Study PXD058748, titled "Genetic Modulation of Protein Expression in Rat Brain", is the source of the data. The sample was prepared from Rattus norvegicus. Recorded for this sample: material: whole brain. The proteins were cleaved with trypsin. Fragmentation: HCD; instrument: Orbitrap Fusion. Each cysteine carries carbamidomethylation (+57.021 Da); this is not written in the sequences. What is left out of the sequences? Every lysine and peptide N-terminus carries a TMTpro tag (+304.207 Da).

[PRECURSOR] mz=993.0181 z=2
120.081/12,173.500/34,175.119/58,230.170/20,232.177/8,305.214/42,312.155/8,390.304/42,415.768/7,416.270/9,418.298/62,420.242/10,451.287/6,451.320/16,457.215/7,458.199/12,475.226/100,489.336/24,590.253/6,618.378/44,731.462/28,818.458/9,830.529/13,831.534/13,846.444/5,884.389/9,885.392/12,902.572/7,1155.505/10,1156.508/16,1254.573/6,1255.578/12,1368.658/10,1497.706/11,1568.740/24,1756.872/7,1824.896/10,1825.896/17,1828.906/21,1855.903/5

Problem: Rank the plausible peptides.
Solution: IAELVAAEFFDQGDR (confident)

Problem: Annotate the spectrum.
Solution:
ion	m/z
Imm-F	120.081
y1	175.119
whole tag	305.214
a1	390.304
b1	418.298
y4-H2O	457.215
y4-NH3	458.199
y4	475.226
b2	489.336
y5	590.253
b3	618.378
b4	731.462
b5	830.529
b5 isotope	831.534
y7	884.389
y10	1155.505
y11	1254.573

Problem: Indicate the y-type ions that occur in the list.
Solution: y1, y4, y5, y7, y10 and y11.

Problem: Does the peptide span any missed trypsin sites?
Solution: No site was missed.

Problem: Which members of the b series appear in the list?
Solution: b1, b2, b3, b4 and b5.

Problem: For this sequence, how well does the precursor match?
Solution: The m/z should be 993.0186 in theory, so the error is -0.5 ppm.